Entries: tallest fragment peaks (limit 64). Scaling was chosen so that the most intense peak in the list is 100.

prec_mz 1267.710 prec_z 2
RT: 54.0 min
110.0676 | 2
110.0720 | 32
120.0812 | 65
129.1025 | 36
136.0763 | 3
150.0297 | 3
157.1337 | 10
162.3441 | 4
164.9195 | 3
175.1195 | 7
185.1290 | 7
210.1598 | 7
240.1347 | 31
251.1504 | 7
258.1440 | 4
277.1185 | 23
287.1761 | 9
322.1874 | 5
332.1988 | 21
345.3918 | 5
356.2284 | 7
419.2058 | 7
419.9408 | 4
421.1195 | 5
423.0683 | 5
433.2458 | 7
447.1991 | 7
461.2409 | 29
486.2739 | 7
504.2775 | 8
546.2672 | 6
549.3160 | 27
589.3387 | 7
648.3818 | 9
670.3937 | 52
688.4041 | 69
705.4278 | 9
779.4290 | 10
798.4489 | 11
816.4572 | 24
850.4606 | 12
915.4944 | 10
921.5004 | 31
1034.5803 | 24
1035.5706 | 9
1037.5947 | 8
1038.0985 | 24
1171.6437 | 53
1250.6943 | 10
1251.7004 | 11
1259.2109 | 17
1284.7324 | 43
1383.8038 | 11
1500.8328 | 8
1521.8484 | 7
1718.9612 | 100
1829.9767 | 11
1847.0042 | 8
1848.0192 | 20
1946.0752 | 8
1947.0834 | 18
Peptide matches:
- ALFEKVQPTHVIHLAAMVGGLFR | 99%
PTMs: none; Explained intensity: 82%; Bond coverage: 17 of 22; Protein's organism: Homo sapiens; Observed mass: 2533.405 Da; Order taken from the database: A1-L2, P8-H10, G19-L21
Annotation:
y_16 1718.96
b_6 688.40
F immonium 120.08
y_11 1171.64
b_6-H2O 670.39
y_12 1284.73
H immonium 110.07
y_9 921.50
internal EK-H2O 240.13
b_4 461.24
y_5 549.32
y_10 1034.58
b_7 816.46
internal FE 277.12
b_3 332.20
y_18 iso1 1947.08
precursor-NH3++ 1259.21
y_8 850.46
b_7-H2O 798.45
b_11 iso1 1251.70
y_13 1383.80
y_17-NH3 1829.98
y_7 779.43
y_17-NH3++ 915.49
b_11 1250.69
a_2 157.13
y_6 648.38
y_17 1847.00
y_18 1946.08
y_19++ 1037.59
b_13 1500.83
y_1 175.12
b_5 589.34
a_4 433.25
b_2 185.13
internal IH 251.15
internal KVQ 356.23
y_2 322.19
internal EK 258.14

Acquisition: The analysed material came from Homo sapiens. Proteins were subjected to digestion with trypsin. Peptides were fragmented with HCD.